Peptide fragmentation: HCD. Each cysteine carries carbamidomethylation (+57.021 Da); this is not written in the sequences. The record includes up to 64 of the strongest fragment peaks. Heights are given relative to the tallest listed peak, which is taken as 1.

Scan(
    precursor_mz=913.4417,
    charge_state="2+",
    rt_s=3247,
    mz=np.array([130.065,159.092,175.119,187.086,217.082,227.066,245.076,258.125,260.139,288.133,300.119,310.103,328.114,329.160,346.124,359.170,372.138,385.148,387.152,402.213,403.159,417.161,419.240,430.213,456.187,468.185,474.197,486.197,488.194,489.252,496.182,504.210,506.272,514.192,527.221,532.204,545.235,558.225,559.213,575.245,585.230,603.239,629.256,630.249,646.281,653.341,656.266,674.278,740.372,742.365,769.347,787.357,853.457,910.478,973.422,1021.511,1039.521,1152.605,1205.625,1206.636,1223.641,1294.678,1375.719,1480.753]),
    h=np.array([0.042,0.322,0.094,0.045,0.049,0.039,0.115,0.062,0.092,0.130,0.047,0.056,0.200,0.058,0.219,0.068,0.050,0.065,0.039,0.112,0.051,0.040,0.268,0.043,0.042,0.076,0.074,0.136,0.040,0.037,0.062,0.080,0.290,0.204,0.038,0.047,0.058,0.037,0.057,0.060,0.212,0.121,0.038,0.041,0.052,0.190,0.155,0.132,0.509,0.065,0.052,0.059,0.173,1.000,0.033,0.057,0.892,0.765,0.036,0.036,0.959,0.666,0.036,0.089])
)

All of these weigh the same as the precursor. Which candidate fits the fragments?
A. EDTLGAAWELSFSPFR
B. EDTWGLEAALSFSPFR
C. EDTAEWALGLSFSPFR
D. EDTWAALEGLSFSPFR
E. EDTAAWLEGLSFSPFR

D, which is EDTWAALEGLSFSPFR. Matched b and y ions: 10 for A, 12 for B, 12 for C, 19 for D and 17 for E.

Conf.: 0.99
Fragment ions: 175.12 = y1 +R, 419.24 = y3 +PF, 506.27 = y4 +S, 653.34 = y5 +F, 740.37 = y6 +S, 853.46 = y7 +L, 910.48 = y8 +G, 1039.52 = y9 +E, 1152.61 = y10 +L, 1223.64 = y11 +A, 1294.68 = y12 +A, 1480.75 = y13 +W, 245.08 = b2 +ED, 346.12 = b3 +T, 532.20 = b4 +W, 603.24 = b5 +A, 674.28 = b6 +A, 787.36 = b7 +L, 973.42 = b9 +EG, 402.21 = y3-NH3, 1021.51 = y9-H2O, 1205.63 = y11-H2O, 227.07 = b2-H2O, 328.11 = b3-H2O, 514.19 = b4-H2O, 585.23 = b5-H2O, 656.27 = b6-H2O, 769.35 = b7-H2O, 217.08 = a2, 504.21 = a4, 575.25 = a5, 646.28 = a6, 258.13 = int WA, 260.14 = int TW-CO, 288.13 = int TW, 329.16 = int WAA, 359.17 = int TWA, 385.15 = int DTW-H2O, 403.16 = int DTW, 474.20 = int DTWA, 159.09 = W immonium, 1206.64 = y11-H2O iso1